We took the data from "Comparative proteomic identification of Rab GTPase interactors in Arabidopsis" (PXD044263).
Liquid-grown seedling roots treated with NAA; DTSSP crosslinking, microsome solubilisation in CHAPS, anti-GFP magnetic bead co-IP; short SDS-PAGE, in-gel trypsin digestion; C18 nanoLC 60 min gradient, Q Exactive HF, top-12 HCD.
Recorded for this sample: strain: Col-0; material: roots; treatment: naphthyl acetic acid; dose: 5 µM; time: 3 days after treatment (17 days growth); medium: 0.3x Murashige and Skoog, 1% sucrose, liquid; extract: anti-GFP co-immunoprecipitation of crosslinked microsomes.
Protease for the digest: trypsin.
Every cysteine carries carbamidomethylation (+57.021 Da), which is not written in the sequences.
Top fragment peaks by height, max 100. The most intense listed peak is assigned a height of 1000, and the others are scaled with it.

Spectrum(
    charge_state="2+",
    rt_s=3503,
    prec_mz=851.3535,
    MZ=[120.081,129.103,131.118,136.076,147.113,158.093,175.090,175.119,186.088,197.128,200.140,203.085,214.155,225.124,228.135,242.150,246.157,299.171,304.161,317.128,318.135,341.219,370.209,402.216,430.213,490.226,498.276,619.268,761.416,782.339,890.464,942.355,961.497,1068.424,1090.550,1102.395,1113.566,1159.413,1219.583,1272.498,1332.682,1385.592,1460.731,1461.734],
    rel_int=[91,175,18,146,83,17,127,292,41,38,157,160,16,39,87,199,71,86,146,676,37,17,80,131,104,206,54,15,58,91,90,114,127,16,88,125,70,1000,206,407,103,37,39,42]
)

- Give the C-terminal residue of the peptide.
  Arginine (R).

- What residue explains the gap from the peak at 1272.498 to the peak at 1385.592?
  The gap comes to 113.094. The residue that fits is leucine or isoleucine (L/I), residue mass 113.084.

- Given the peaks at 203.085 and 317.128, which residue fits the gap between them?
  The match is asparagine (N): gap 114.043, residue mass 114.043.

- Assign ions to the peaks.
  175.12 → y1 +R
304.16 → y2 +E
490.23 → y4 +GE
619.27 → y5 +E
942.36 → y7 +CY
1102.40 → y8 +C
1159.41 → y9 +G
1272.50 → y10 +L
1385.59 → y11 +L
203.09 → b2 +MA
317.13 → b3 +N
430.21 → b4 +L
158.09 → y1-NH3
175.09 → a2
402.22 → a4
186.09 → internal AN
200.14 → internal NL-CO
228.14 → internal NL
299.17 → internal ANL
341.22 → internal NLL
136.08 → imm Y

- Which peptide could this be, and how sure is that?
  * MANLLGCCYEGEER (prob. 99%)

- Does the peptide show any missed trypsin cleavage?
  No missed sites.